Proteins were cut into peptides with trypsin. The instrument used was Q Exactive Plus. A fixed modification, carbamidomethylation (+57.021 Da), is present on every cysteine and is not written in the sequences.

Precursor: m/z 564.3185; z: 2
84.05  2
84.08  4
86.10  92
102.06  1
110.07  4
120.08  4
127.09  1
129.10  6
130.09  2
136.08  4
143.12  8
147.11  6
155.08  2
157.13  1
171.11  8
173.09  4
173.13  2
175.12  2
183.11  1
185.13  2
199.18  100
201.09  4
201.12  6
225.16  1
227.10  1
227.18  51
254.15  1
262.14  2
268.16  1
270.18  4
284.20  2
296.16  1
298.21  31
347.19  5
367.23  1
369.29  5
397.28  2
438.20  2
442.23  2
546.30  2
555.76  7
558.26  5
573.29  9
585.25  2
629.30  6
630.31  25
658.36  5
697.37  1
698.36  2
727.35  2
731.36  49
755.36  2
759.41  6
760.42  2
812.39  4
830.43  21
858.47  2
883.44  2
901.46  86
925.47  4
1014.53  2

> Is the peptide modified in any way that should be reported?
No reportable modification.

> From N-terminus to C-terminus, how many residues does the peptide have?
Residues: 11.

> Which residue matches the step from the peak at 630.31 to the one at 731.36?
The residue matching the gap of 101.05 is threonine (T), residue mass 101.05.

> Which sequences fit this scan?
IIAVTGPEAEK
Match confidence: 99%

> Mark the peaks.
{"199.18": "a2", "86.10": "L/I immonium", "901.46": "y9", "227.18": "b2", "731.36": "y7", "298.21": "b3", "630.31": "y6", "830.43": "y8", "573.29": "y5", "143.12": "int AV-CO", "171.11": "int AV", "147.11": "y1", "201.12": "int VT", "129.10": "y1-H2O", "347.19": "y3", "369.29": "a4", "173.09": "int EA-CO", "201.09": "int EA", "84.08": "K-NH3 immonium", "397.28": "b4", "284.20": "int IAV", "185.13": "int IA", "155.08": "int GP", "84.05": "E-H2O immonium", "130.09": "y1-NH3", "442.23": "y9-H2O++", "173.13": "int VT-CO", "102.06": "E immonium", "127.09": "int GP-CO", "227.10": "int PE", "157.13": "int IA-CO", "183.11": "int VT-H2O"}